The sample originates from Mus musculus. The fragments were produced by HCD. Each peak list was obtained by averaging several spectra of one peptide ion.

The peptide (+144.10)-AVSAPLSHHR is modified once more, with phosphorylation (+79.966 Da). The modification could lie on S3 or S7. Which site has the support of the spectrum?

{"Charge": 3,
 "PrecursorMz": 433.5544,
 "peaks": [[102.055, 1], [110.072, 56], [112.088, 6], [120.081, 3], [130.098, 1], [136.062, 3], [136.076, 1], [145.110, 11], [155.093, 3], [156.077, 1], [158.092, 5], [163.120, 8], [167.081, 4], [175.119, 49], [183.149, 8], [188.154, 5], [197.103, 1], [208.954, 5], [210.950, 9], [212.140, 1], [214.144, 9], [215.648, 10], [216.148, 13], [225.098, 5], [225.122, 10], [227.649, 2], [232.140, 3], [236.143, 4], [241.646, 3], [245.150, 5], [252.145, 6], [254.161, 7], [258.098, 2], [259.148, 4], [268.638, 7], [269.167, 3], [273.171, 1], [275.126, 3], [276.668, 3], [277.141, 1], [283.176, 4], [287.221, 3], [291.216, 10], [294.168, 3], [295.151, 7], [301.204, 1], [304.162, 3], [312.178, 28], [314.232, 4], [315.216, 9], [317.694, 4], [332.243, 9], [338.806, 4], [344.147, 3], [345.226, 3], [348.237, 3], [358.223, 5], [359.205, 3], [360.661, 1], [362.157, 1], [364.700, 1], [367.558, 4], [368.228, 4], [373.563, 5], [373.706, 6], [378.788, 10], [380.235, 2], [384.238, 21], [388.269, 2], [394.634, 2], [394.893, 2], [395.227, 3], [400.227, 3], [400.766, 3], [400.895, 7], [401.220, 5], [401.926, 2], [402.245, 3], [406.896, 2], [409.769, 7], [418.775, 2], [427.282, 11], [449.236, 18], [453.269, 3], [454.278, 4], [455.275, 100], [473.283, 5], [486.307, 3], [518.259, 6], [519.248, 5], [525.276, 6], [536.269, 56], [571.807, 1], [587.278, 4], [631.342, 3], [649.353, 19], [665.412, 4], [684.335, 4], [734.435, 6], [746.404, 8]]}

The modified residue is S3: (+144.10)-AVS(+79.97)APLSHHR. Fits S3, not S7: y4 at 536.269, y5 at 649.353 and y6 at 746.404.

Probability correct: 0.99
Assigned peaks:
* 110.072 = imm H
* 112.088 = imm R-NH3
* 145.110 = intact tag
* 158.092 = y1-NH3
* 175.119 = y1
* 188.154 = a1
* 197.103 = int(SH-CO)
* 216.148 = b1
* 225.098 = int(SH)
* 225.122 = y3++
* 268.638 = y4++
* 275.126 = int(HH)
* 287.221 = a2
* 294.168 = y2-H2O
* 295.151 = y2-NH3
* 312.178 = y2
* 315.216 = b2
* 344.147 = int(SHH-H2O)
* 362.157 = int(SHH)
* 364.700 = y6-H2O++
* 373.706 = y6++
* 384.238 = b3-H3PO4
* 400.895 = precursor-H3PO4+++
* 449.236 = y3
* 455.275 = b4-H3PO4
* 518.259 = y4-H2O
* 519.248 = y4-NH3
* 536.269 = y4
* 631.342 = y5-H2O
* 649.353 = y5
* 665.412 = b6-H3PO4
* 746.404 = y6